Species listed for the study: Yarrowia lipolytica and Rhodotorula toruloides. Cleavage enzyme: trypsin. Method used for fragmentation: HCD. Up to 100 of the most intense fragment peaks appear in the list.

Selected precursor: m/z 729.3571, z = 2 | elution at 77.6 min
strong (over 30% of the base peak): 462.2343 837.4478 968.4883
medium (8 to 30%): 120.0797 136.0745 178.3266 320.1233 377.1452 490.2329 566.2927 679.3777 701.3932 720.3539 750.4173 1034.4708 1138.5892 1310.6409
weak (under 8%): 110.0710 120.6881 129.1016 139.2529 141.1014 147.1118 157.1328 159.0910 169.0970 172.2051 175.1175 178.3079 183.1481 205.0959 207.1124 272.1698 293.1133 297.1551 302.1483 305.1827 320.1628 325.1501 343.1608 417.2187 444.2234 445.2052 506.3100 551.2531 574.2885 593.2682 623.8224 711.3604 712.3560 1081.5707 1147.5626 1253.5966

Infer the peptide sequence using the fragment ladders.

Precursor neutral mass is 1456.700 Da (m/z 729.3571, charge state 2+).

Reading from the C-terminal end, the y series starts at water plus a proton (19.018):
y1 147.1118: +128.0940 = K
y3 305.1827: +158.0709 = a gap that fits A + S, or G + T (order open)
y5 566.2927: +261.1100 = a gap that fits F + N (order open)
y6 679.3777: +113.0850 = L/I
y7 750.4173: +71.0396 = A
y8 837.4478: +87.0305 = S
y9 968.4883: +131.0405 = M
y10 1081.5707: +113.0824 = L/I
y11 1138.5892: +57.0185 = G
y13 1310.6409: +172.0517 = a gap that fits D + G (order open)
Delta (MH+ - last y): 147.07 = F

Beginning at a proton (1.007), read the b ions from the N-terminus:
b2 205.0959: +204.0886 = a gap that fits F + G (order open)
b3 320.1233: +115.0274 = D
b4 377.1452: +57.0219 = G
b5 490.2329: +113.0877 = L/I

From b 205.0959, y 1310.6409 and the neutral mass: 57.02 = G

From these steps alone: FGDGLMSAL<gap 261.1100><gap 158.0709>K. I and L are not distinguished.

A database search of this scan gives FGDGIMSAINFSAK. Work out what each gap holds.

Gap 261.1100 -> NF (261.111)
Gap 158.0709 -> SA (158.069)
Its calculated mass is 1456.702 Da, and the precursor gives 1456.700.

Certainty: firm
Peak identities: 147.1118 is y1, 305.1827 is y3, 566.2927 is y5, 679.3777 is y6, 750.4173 is y7, 837.4478 is y8, 968.4883 is y9, 1081.5707 is y10, 1138.5892 is y11, 1310.6409 is y13, 205.0959 is b2, 320.1233 is b3, 377.1452 is b4, 490.2329 is b5, 129.1016 is y1-H2O, 462.2343 is a5, 720.3539 is parent-H2O²⁺, 343.1608 is internal GDGI, 120.0797 is F immonium